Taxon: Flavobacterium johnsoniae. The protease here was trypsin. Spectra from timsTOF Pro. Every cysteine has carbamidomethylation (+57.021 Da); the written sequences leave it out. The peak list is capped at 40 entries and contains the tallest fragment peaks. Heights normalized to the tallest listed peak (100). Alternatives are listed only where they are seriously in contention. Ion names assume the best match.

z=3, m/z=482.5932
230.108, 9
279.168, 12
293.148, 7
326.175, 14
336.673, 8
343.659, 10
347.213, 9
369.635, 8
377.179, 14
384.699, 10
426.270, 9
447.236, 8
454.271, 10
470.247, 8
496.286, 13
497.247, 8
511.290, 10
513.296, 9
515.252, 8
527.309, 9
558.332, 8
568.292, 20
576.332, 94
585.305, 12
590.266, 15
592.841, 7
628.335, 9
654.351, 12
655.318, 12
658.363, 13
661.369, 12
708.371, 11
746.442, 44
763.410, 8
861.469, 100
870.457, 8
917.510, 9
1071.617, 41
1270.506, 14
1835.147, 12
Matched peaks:
* 576.332 = y5
* 746.442 = y7 +GI
* 861.469 = y8 +N(+0.98)
* 1071.617 = y10 +PI
* 585.305 = b5
* 558.332 = y5-H2O
* 527.309 = y10-H2O^2
ID: MDKPIN(+0.98)GITQISK
Assignment confidence: likely
Other contenders: nothing close